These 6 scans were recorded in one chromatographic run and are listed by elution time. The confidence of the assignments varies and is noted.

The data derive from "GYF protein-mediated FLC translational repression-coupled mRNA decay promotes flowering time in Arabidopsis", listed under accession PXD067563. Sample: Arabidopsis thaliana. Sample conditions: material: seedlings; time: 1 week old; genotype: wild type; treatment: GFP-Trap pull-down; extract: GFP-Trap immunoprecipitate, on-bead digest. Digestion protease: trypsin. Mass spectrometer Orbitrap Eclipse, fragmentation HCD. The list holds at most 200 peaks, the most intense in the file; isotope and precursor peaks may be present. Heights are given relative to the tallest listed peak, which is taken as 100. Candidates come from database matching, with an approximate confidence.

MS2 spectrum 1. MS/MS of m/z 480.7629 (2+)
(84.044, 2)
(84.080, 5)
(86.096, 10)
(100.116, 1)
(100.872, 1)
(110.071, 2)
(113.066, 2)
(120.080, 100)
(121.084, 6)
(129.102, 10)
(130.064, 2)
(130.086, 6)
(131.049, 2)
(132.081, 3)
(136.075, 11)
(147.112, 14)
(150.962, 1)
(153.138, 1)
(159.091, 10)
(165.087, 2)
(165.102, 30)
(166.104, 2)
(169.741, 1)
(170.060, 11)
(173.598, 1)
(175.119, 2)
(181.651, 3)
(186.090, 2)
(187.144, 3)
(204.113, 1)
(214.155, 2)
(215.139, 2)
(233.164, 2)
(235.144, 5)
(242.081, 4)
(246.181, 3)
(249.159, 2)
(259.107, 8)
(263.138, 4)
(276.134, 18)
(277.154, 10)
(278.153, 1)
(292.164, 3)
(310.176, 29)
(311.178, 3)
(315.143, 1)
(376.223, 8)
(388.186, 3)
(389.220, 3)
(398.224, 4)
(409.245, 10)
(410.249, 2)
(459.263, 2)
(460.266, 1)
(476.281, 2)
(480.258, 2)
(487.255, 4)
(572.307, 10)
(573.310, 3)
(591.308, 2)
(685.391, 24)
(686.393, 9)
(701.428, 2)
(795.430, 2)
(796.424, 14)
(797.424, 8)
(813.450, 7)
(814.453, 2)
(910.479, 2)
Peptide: FQLYVYK
How sure: high, 99%
Competing matches: none in contention
Formula: C49H69N9O11; Explained intensity: 74%
Peak identities:
84.044 Q-NH3 immonium
84.080 K-NH3 immonium
86.096 L/I immonium
120.080 F immonium
121.084 F immonium M+1
129.102 y1-H2O
130.086 y1-NH3
136.075 Y immonium
147.112 y1
235.144 int(YV-CO)
249.159 int(LY-CO)
259.107 b2-NH3
263.138 int(YV)
276.134 b2
277.154 int(LY)
292.164 y2-H2O
310.176 y2
311.178 y2 M+1
376.223 int(LYV)
389.220 b3
409.245 y3
410.249 y3 M+1
572.307 y4
573.310 y4 M+1
685.391 y5
686.393 y5 M+1
796.424 y6-NH3
797.424 y6-NH3 M+1
813.450 y6
814.453 y6 M+1

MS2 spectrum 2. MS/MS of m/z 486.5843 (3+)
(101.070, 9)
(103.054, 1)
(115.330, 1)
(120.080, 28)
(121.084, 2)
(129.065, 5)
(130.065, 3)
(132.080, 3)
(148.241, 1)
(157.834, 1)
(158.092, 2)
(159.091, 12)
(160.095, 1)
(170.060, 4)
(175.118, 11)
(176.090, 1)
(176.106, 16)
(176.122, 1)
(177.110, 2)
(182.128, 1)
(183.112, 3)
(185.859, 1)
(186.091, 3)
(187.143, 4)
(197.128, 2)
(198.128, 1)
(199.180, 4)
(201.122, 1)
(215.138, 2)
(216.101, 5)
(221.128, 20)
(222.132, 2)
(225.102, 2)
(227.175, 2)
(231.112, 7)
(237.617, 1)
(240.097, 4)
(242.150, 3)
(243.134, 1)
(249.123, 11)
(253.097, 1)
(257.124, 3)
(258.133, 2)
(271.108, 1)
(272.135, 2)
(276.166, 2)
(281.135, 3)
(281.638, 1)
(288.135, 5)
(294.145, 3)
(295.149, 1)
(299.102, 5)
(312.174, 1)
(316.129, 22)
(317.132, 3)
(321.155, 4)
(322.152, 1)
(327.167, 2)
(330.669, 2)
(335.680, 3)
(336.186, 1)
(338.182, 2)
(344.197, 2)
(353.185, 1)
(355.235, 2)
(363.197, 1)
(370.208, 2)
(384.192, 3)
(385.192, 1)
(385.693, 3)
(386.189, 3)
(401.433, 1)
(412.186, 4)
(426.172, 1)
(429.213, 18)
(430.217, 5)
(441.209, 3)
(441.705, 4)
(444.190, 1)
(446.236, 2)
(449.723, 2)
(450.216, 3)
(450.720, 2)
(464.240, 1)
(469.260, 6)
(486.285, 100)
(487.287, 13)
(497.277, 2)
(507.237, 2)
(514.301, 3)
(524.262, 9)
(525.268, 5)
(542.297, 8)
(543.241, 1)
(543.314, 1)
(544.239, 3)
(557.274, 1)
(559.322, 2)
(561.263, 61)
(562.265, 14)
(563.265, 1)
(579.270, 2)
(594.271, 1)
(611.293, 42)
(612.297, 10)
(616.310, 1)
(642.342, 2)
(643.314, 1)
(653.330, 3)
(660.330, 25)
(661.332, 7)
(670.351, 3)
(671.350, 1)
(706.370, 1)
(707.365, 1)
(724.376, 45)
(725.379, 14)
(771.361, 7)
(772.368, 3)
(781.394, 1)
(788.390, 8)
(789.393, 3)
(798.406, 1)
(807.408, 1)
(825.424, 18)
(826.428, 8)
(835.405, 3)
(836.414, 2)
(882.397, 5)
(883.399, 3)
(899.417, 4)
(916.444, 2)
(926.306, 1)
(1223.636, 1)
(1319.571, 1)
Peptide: not identified

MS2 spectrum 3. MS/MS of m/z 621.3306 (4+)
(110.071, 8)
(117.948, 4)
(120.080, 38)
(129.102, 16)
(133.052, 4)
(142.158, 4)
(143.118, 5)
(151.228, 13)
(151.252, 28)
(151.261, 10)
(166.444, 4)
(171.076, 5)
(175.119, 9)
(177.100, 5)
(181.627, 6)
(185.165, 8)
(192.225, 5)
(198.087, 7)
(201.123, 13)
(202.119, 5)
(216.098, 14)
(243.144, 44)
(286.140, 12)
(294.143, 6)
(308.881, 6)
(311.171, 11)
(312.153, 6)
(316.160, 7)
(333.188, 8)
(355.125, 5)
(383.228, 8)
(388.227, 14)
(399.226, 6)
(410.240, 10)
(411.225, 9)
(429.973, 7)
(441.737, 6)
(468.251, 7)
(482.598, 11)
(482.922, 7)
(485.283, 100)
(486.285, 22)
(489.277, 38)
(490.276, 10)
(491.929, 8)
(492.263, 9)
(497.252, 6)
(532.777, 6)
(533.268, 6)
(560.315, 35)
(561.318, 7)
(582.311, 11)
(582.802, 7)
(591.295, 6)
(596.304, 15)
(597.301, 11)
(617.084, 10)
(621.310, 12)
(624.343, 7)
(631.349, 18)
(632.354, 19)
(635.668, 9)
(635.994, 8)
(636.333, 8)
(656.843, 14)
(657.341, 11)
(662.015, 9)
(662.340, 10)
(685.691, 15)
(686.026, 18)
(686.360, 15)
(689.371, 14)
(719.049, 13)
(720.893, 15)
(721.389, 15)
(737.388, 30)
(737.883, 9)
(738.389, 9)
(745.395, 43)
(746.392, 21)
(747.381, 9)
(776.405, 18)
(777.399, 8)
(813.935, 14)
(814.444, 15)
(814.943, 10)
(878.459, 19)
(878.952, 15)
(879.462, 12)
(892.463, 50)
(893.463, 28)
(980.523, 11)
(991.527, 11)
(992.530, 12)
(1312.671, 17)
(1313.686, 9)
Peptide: QSIVADIESVKPSHVFNAAGVTGR
How sure: high, 99%
Competing matches: none in contention
Formula: C108H176N32O35; Explained intensity: 50%
Peak identities:
110.071 H immonium
120.080 F immonium
175.119 y1
198.087 b2-H2O
201.123 int(SI)
216.098 b2
286.140 int(VAD)
311.171 b3-H2O
312.153 b3-NH3
316.160 y3-NH3
333.188 y3
399.226 int(IVAD)
410.240 b4-H2O
411.225 b4-NH3
489.277 y5
490.276 y5 M+1
560.315 y6
561.318 y6 M+1
596.304 b6-H2O
631.349 y7
656.843 y13 2+
657.341 y13 2+ M+1
662.015 y19 3+
685.691 y20 3+
686.026 y20 3+ M+1
686.360 y20 3+ M+2
720.893 y14 2+
721.389 y14 2+ M+1
737.388 b14-H2O 2+
737.883 b14-H2O 2+ M+1
738.389 b14-H2O 2+ M+2
745.395 y8
746.392 y8 M+1
813.935 y16 2+
878.459 y17 2+
892.463 y9
893.463 y9 M+1
991.527 y10
992.530 y10 M+1
1312.671 y13

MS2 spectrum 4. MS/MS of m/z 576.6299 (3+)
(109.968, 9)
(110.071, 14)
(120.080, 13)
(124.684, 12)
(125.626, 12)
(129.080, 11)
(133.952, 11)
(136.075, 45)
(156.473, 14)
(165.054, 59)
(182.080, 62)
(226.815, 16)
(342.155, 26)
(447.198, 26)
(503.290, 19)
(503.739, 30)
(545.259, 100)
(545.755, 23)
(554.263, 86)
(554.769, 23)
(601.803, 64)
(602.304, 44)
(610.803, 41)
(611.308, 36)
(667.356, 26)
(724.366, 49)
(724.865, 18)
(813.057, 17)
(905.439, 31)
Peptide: FGHIEGDHLTLLNVY
How sure: high, 99%
Competing matches: none in contention
Formula: C80H118N20O23; Explained intensity: 75%
Peak identities:
110.071 H immonium
120.080 F immonium
136.075 Y immonium
182.080 y1
342.155 b3
447.198 b8 2+
503.739 b9 2+
545.259 b10-H2O 2+
545.755 b10-H2O 2+ M+1
554.263 b10 2+
554.769 b10 2+ M+1
601.803 b11-H2O 2+
602.304 b11-H2O 2+ M+1
610.803 b11 2+
611.308 b11 2+ M+1
724.366 b13 2+
724.865 b13 2+ M+1

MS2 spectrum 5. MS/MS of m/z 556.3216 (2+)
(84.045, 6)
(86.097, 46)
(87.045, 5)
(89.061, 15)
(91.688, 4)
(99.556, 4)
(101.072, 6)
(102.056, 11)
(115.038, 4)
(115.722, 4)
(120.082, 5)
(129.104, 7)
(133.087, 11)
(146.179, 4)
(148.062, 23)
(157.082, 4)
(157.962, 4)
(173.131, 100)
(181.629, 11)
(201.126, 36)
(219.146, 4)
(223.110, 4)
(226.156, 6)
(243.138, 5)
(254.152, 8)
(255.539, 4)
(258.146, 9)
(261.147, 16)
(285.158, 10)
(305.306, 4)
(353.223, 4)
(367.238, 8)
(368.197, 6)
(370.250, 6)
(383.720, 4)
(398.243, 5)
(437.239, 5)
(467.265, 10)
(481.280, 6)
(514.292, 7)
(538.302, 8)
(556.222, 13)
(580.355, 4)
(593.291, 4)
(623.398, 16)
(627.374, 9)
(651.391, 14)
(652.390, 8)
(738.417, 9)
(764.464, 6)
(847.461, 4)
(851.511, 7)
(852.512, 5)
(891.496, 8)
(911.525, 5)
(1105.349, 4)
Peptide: TVGAGVIGT[Dehydrated]ILE
How sure: medium, 75%
Competing matches: none in contention
Peak identities:
84.045 E-H2O immonium
86.097 L/I immonium
102.056 E immonium
148.062 y1
173.131 a2
201.126 b2
243.138 y2-H2O
254.152 int(IGT[Dehydrated])
258.146 b3
261.147 y2
285.158 int(VGAG)
353.223 int(VIGT[Dehydrated])
367.238 int(IGT[Dehydrated]I)
368.197 b5-H2O
467.265 b6-H2O
514.292 y5
580.355 b7-H2O
627.374 y6
738.417 b9
851.511 b10
852.512 b10 M+1
911.525 y10

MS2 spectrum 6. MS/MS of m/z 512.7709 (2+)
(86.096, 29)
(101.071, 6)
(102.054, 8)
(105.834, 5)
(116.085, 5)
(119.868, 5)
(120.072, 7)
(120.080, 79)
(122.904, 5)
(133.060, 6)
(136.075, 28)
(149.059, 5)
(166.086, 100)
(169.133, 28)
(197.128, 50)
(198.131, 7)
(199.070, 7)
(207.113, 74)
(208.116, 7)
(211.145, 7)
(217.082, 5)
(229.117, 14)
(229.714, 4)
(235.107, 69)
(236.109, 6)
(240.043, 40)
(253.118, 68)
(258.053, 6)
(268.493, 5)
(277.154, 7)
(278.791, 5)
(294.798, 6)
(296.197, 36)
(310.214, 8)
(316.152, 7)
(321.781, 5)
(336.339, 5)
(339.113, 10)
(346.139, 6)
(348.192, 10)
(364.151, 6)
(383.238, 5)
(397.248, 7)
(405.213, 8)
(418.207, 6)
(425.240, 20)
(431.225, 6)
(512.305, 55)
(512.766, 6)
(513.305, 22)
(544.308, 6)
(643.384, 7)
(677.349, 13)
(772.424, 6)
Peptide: AYLPVVESF
How sure: high, 99%
Competing matches: none in contention
Formula: C50H73N9O14; Explained intensity: 74%
Peak identities:
86.096 L/I immonium
102.054 E immonium
120.080 F immonium
136.075 Y immonium
166.086 y1
169.133 int(PV-CO)
197.128 int(PV)
198.131 int(PV) M+1
199.070 int(ES-H2O)
207.113 a2
208.116 a2 M+1
211.145 int(LP)
217.082 int(ES)
229.117 int(VE)
235.107 b2
236.109 b2 M+1
253.118 y2
277.154 int(YL)
296.197 int(PVV)
310.214 int(LPV)
316.152 int(VES)
348.192 b3
364.151 y3-H2O
425.240 int(PVVE)
544.308 b5
643.384 b6
677.349 y6
772.424 b7